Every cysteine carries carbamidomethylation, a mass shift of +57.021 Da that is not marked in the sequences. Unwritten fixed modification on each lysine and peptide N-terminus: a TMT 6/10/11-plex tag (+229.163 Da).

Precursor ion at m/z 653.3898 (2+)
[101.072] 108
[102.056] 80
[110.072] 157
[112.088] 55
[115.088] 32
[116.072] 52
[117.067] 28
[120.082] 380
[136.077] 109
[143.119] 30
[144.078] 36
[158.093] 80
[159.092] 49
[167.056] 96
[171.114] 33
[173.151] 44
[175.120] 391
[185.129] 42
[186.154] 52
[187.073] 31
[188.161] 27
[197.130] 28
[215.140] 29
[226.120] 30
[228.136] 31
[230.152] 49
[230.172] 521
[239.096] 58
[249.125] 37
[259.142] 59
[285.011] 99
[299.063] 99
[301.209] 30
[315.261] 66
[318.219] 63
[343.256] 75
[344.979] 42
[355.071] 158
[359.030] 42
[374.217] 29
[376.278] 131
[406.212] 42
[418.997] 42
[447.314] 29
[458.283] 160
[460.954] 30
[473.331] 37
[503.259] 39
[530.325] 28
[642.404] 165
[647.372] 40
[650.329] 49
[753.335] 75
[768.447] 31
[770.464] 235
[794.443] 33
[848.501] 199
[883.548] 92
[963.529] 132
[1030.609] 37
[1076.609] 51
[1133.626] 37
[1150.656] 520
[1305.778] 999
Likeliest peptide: LDALQLFTR
Probability correct: 99%
Chemical formula: C57[13C]4H101N14[15N]O16
Precursor error: -0.4 ppm
Matched intensity: 57%
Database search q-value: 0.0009
Observed mass: 1304.765 Da
Termini: one end was not made by the enzyme
Stretches of unproven order: A3-L4
Annotation:
175.120 y1
848.501 y7
963.529 y8
343.256 b1
458.283 b2
642.404 b4
770.464 b5
883.548 b6
1030.609 b7
158.093 y1-17
259.142 y2-17
406.212 y3-17
315.261 a1
1305.778 parent
101.072 imm(Q)
112.088 imm(R-17)
120.082 imm(F)
230.172 intact tag

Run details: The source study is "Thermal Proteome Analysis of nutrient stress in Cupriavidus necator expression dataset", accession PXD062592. The sample comes from Cupriavidus necator H16. The proteins had been digested by trypsin. Source instrument: Q Exactive. Peaks come from MaxQuant's processed lists, in which most multiply charged fragments are given as 1+.